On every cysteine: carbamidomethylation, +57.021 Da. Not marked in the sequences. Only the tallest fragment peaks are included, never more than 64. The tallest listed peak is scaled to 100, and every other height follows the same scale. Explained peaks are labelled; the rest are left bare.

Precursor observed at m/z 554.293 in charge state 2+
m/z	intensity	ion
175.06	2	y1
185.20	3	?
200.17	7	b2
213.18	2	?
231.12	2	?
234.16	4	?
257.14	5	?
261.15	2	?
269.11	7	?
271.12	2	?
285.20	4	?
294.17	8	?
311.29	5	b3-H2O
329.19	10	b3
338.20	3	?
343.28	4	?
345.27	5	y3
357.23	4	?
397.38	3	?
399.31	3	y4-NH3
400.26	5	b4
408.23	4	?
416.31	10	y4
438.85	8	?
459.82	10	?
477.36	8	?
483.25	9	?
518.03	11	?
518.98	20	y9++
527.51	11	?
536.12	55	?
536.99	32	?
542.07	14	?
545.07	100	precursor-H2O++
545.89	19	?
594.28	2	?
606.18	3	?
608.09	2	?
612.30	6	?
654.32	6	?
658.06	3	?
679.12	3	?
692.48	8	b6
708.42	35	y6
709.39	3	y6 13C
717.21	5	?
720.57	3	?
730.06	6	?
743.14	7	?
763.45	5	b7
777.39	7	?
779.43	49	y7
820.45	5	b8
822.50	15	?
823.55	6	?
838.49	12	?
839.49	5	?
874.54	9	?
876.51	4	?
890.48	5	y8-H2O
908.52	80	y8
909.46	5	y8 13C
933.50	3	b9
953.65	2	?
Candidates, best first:
#1 AKEAYEAGIR [99%]
Modified residues: none | Chemical formula: C48H78N14O16 | Theoretical neutral mass: 1106.5720 Da | Backbone bonds with an ion: 8 of 9 | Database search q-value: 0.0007 | Organism: Staphylococcus aureus

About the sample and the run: Taxonomy: Staphylococcus aureus subsp. aureus str. Newman. The digest was prepared with trypsin. Fragment masses are of low resolution, good to about 0.5 m/z.